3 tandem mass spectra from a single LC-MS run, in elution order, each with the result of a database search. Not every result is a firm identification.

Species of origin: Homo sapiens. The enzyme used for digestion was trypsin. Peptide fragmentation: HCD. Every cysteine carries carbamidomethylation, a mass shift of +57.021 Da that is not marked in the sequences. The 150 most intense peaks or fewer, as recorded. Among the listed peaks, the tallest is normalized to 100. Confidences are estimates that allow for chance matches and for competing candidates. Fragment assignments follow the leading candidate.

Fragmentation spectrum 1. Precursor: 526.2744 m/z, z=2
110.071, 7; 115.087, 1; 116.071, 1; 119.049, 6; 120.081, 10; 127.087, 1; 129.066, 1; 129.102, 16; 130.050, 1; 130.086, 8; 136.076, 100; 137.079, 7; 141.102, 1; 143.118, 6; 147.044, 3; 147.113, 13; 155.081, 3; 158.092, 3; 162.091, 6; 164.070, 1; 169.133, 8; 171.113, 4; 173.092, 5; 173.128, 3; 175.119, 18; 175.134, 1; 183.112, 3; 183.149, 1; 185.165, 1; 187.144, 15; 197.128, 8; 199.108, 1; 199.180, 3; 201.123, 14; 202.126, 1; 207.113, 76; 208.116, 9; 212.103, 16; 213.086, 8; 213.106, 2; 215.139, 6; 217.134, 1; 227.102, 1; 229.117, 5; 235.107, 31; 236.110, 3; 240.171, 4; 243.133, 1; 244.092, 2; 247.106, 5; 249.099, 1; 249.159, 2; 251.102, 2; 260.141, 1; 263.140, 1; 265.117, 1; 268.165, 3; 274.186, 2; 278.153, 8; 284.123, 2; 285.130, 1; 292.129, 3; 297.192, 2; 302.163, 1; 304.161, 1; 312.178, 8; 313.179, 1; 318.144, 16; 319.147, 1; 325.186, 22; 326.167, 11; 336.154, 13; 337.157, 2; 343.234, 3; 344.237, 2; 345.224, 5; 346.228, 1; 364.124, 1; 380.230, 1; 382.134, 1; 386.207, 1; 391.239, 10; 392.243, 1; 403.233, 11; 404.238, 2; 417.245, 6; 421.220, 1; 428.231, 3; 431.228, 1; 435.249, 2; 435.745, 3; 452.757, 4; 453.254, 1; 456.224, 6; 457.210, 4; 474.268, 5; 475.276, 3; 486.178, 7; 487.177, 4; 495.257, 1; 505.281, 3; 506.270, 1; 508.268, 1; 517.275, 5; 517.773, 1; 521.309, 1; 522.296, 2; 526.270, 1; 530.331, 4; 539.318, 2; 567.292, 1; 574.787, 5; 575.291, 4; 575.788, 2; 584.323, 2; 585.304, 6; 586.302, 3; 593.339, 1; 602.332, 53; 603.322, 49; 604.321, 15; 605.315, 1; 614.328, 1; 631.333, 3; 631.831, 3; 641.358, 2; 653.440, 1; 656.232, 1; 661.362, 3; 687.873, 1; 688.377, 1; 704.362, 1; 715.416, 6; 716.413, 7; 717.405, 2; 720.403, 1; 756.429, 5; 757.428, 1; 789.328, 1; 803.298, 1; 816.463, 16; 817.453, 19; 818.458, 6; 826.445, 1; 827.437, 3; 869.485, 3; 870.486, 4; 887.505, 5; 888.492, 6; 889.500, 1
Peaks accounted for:
mz,ion
129.102,y1-H2O
130.086,y1-NH3
136.076,immonium Y
137.079,immonium Y isotope
147.113,y1
155.081,int(AT-H2O)
173.092,int(AT)
187.144,int(TL-CO)
197.128,int(TL-H2O)
201.123,int(N[Deamidated]I-CO)
202.126,int(N[Deamidated]I-CO) isotope
207.113,a2
208.116,a2 isotope
213.086,int(PN[Deamidated])
215.139,int(TL)
229.117,int(N[Deamidated]I)
235.107,b2
236.110,b2 isotope
278.153,y2
302.163,y5^2
318.144,b3-H2O
319.147,b3-H2O isotope
336.154,b3
337.157,b3 isotope
391.239,y3
392.243,y3 isotope
431.228,b4-H2O
435.745,y8-H2O^2
457.210,int(PN[Deamidated]IM)
506.270,y4
517.275,parent-H2O^2
517.773,parent-H2O^2 isotope
603.322,y5
604.321,y5 isotope
716.413,y6
817.453,y7
818.458,y7 isotope
870.486,y8-H2O
888.492,y8
889.500,y8 isotope
Likeliest peptide: YATLPN[Deamidated]IMK
Estimated probability: 75%
Alternative assignments: YATLPNIMK selected as M+1, probability 15%
Either deamidation, or the instrument picked a heavier isotope.
Protein's organism: Homo sapiens; Precursor neutral mass: 1050.534 Da

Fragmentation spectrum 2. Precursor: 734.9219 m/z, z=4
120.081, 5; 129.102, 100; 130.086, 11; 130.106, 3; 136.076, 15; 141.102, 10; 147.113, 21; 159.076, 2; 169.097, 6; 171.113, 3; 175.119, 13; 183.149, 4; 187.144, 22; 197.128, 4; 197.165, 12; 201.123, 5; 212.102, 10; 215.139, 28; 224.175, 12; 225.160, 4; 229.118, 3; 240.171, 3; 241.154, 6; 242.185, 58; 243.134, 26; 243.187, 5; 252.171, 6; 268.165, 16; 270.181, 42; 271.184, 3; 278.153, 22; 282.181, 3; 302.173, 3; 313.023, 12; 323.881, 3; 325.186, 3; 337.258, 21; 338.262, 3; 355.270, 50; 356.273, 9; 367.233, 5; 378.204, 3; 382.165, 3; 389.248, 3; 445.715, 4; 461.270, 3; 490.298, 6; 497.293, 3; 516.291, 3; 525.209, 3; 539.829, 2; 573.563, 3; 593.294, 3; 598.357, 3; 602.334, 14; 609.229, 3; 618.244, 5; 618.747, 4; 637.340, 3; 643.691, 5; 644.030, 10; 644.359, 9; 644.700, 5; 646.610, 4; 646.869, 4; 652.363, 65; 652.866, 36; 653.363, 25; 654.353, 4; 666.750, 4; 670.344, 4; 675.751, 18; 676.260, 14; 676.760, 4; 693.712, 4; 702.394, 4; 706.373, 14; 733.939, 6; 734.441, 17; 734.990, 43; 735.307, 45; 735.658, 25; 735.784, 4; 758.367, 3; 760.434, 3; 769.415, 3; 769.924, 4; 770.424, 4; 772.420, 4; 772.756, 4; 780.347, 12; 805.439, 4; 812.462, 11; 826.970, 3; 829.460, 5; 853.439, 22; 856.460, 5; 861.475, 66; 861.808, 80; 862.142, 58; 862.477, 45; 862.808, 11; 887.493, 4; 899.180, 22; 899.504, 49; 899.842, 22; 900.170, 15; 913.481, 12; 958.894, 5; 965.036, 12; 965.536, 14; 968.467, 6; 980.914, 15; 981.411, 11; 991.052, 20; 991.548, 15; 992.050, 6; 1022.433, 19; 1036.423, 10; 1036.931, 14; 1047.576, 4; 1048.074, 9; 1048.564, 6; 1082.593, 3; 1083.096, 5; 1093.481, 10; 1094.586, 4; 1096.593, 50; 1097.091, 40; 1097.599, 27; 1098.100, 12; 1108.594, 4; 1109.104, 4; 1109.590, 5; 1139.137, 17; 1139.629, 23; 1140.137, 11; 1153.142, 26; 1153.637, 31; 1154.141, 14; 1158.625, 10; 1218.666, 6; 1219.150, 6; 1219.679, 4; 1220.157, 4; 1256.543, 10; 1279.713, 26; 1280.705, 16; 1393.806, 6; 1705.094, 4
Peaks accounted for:
mz,ion
129.102,y1-H2O
130.086,y1-NH3
130.106,y1-H2O isotope
136.076,immonium Y
147.113,y1
224.175,b2-H2O
225.160,b2-NH3
242.185,b2
243.187,b2 isotope
268.165,int(PAV)
270.181,int(AVV)
271.184,int(AVV) isotope
278.153,y2
282.181,int(LPA)
325.186,int(LPN)
337.258,b3-H2O
338.262,b3-H2O isotope
355.270,b3
356.273,b3 isotope
367.233,int(PAVV)
602.334,y5
643.691,y16^3
644.030,y16^3 isotope
644.359,y16^3 2nd isotope
652.363,y11^2
652.866,y11^2 isotope
653.363,y11^2 2nd isotope
702.394,int(PRYATL)
772.420,y20^3
772.756,y20^3 isotope
805.439,y21^3
861.475,y23^3
861.808,y23^3 isotope
862.142,y23^3 2nd isotope
862.477,y23^3 3rd isotope
887.493,y8
899.180,y24^3
899.504,y15-H2O^2
965.036,y16^2
965.536,y16^2 isotope
1108.594,y19^2
1109.104,y19^2 isotope
Likeliest peptide: LKLPAVVTADLRLNEPRYATLPNIMK
Estimated probability: 90%
Monoisotopic mass: 2935.6681 Da; Protein's organism: Homo sapiens; Precursor neutral mass: 2935.658 Da; Stretches of unproven order: L1-K2, P4-A5, T8-D10, L11-E15, P16-Y18, A19-L21, P22-I24

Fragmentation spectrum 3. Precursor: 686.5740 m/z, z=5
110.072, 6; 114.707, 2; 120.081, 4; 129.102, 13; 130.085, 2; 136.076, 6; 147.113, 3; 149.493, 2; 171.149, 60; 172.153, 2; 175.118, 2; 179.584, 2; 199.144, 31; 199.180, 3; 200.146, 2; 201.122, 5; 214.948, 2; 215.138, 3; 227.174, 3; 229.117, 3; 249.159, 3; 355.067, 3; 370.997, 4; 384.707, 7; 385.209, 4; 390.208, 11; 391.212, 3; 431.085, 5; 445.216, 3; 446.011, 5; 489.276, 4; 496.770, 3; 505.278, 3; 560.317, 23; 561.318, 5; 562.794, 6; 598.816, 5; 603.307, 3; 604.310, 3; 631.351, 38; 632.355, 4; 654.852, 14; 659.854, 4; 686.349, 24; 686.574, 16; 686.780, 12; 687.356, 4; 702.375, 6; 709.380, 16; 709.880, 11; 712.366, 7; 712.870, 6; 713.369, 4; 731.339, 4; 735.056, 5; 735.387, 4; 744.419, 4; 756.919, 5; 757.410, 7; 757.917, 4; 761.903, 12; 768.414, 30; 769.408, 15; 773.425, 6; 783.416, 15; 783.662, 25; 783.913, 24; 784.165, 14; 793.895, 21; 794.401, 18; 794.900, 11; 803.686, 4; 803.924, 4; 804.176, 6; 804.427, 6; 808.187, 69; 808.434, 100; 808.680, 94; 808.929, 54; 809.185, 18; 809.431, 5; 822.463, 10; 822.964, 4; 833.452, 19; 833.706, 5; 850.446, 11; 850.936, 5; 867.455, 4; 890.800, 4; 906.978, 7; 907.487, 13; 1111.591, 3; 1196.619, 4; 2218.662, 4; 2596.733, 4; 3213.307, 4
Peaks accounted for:
mz,ion
110.072,immonium H
120.081,immonium F
136.076,immonium Y
171.149,a2
172.153,a2 isotope
175.118,y1
199.144,b2
199.180,int(LL-CO)
200.146,b2 isotope
201.122,int(DL-CO)
227.174,int(LL)
229.117,int(DL)
384.707,y8^2
385.209,y8^2 isotope
390.208,y4
391.212,y4 isotope
489.276,y5
496.770,y10-NH3^2
505.278,y10^2
560.317,y6
561.318,y6 isotope
562.794,y11^2
631.351,y7
632.355,y7 isotope
654.852,y13^2
712.366,y14^2
712.870,y14^2 isotope
713.369,y14^2 2nd isotope
768.414,y8
793.895,y15^2
794.401,y15^2 isotope
794.900,y15^2 2nd isotope
850.446,y16^2
906.978,y17^2
907.487,y17^2 isotope
Likeliest peptide: VVVSGGRGLKSGENFKLLYDLADQLHAAVGASR selected as M+1
Estimated probability: 90%
Monoisotopic mass: 3426.8372 Da; Protein's organism: Homo sapiens; Precursor neutral mass: 3427.834 Da (M+1 peak); Stretches of unproven order: V3-K16, L21-A22, Q24-L25, G30-S32